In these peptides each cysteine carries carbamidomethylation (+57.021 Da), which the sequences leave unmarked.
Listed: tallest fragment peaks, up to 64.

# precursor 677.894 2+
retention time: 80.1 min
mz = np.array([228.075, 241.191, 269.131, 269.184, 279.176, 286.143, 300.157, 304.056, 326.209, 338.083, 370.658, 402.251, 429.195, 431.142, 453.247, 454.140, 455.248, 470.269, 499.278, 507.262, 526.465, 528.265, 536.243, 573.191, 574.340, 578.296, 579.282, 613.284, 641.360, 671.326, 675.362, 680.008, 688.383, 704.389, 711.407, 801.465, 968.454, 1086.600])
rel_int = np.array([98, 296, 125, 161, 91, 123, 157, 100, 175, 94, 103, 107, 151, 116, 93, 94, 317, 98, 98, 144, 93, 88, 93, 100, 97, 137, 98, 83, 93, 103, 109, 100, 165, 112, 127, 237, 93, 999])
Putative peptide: [Acetyl]-LLGEVLDEALLK
ID confidence: very low
Precursor neutral mass: 1353.773 Da
Fragment annotation: 688.383: y6; 801.465: y7 +L; 1086.600: y10 +GEV; 269.184: b2 +[Acetyl]-LL; 326.209: b3 +G; 455.248: b4 +E; 241.191: a2; 429.195: internal LDEA

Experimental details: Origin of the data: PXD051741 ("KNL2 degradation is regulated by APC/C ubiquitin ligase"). Source organism: Arabidopsis thaliana. The sample: extract: IgG bead affinity purification, in-gel tryptic digest. Protease: trypsin. Spectrometer: maXis.